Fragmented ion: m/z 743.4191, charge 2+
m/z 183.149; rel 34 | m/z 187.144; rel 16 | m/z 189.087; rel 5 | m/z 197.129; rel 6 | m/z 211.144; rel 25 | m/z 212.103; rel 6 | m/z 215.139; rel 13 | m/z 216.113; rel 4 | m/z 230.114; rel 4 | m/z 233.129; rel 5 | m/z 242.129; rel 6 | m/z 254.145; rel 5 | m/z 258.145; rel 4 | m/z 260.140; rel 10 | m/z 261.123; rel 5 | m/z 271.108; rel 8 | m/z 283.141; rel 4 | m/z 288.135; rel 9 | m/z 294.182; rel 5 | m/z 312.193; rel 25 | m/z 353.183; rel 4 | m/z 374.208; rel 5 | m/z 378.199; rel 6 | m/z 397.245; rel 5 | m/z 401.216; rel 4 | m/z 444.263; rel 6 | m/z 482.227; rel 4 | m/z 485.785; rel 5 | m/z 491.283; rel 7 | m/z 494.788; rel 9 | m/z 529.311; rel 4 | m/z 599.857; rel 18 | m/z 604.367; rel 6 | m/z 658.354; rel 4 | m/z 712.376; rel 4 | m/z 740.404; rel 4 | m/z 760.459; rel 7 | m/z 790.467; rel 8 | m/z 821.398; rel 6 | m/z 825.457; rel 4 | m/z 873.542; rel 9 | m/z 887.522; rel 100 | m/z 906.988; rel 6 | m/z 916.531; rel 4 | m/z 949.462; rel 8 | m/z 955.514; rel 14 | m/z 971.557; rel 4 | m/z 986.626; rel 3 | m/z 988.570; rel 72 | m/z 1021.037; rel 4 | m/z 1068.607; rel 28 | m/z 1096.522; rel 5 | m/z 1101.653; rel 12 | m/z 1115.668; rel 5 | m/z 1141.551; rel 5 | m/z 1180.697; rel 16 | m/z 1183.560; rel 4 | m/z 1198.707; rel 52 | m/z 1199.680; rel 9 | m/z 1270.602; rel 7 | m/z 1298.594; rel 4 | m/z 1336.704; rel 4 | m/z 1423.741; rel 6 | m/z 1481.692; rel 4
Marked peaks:
378.199 y4
491.283 y5
604.367 y6
790.467 y8
887.522 y9
444.263 y9^2+
988.570 y10
494.788 y10^2+
1101.653 y11
1198.707 y12
599.857 y12^2+
288.135 b2
485.785 y10-18^2+
1180.697 y12-18
260.140 a2
183.149 int(PI-28)
187.144 int(IT-28)
197.129 int(IT-18)
211.144 int(PI)
215.139 int(IT)
258.145 int(ISG)
294.182 int(TPI-18)
312.193 int(TPI)
397.245 int(PSVI)
Ranking: {"WTPITPSVIISGSK": 0.99}
PTMs: none
Matched intensity: 67%
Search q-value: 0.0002
Species: Saccharomyces cerevisiae
Residues the ladder does not order: W1-T2, S7-V8, S11-K14

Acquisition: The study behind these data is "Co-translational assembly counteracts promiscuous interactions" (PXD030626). The sample was sourced from Saccharomyces cerevisiae. Sample conditions: material: affinity pull-down eluate. Proteolytic enzyme: trypsin. Mass spectrometer used: Orbitrap Fusion Lumos. Fragment m/z values are singly charged equivalents where a charge could be assigned, and as recorded otherwise.